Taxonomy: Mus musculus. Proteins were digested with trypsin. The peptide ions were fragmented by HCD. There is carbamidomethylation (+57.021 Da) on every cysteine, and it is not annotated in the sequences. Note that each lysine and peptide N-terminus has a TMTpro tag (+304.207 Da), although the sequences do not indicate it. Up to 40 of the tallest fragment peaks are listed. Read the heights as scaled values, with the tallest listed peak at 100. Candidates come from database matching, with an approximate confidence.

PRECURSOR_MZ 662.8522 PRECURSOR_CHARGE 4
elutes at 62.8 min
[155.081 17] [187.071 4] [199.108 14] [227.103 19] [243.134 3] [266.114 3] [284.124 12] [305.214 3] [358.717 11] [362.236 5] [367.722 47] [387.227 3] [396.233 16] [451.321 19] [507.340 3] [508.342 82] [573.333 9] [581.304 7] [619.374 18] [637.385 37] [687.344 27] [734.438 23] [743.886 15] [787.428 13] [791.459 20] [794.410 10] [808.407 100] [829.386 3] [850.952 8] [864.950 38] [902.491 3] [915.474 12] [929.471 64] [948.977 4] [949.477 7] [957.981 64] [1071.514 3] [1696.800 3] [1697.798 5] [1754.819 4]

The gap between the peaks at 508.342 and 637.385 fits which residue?
That is a gap of 129.043, so it matches glutamate (E) (residue mass 129.043).

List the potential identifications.
GPNVDMSRPDIEIEGPEGK, 99%

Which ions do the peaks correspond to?
internal-GP 155.081
internal-EG 187.071
internal-PE-CO 199.108
internal-PE 227.103
internal-IE 243.134
internal-EGP-H2O 266.114
internal-EGP 284.124
cleaved tag 305.214
y(4)-H2O++ 358.717
b(1) 362.236
y(4)++ 367.722
y(5)-H2O++ 387.227
y(5)++ 396.233
y(1) 451.321
y(2) 508.342
b(3) 573.333
b(8)++ 581.304
y(3)-H2O 619.374
y(3) 637.385
b(10)++ 687.344
y(4) 734.438
b(11)++ 743.886
b(5) 787.428
y(5) 791.459
b(12)++ 808.407
b(13)++ 864.950
y(6)-H2O 902.491
b(14)++ 929.471
b(15)-H2O++ 948.977
b(15)-NH3++ 949.477
b(15)++ 957.981